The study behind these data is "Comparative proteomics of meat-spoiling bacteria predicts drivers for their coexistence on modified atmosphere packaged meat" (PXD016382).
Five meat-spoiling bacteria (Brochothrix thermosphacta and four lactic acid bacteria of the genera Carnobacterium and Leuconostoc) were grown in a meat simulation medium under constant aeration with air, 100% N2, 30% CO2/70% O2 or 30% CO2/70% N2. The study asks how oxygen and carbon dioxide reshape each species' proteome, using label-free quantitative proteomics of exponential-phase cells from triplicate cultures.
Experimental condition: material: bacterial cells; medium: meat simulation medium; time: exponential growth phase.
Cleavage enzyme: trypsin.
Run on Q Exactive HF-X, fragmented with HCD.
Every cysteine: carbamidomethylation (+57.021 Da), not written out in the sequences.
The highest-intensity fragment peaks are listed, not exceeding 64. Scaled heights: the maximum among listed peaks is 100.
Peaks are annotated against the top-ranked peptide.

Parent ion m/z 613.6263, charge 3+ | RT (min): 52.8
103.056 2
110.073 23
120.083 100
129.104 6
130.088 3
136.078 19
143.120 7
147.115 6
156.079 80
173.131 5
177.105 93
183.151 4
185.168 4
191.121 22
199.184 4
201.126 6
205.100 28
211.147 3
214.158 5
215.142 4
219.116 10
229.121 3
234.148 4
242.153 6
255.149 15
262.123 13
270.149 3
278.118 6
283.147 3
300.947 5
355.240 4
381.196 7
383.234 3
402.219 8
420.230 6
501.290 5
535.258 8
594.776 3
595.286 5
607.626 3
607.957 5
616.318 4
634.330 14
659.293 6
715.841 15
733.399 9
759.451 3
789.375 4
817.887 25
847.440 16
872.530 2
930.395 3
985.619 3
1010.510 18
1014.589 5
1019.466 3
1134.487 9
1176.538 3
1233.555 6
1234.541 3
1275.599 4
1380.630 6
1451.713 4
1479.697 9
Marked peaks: F immonium (120.083); a2 (177.105); y1 (156.079); b2 (205.100); y14++ (817.887); H immonium (110.073); y12++ (715.841); y2 (255.149); b3 (262.123); y3 (402.219); y11++ (659.293); y4 (501.290); precursor-H2O+++ 13C (607.957); y13++ (789.375); y5 (616.318); precursor-H2O+++ (607.626); y10++ (594.776)
Rank 1: GFGFIEREDGDDVFVH
Conf.: 0.99
Modified residues: none
Chemical formula: C83H115N21O27
Calculated monoisotopic mass: 1837.8271 Da
Explained intensity: 60%
Bond coverage: 10 of 15
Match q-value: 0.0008
Protein match: Cold-shock protein (cspC, A0A1D2KNC0)
Observed mass: 1837.857 Da
Residues whose order the peaks leave open: G1-F2, R7-D11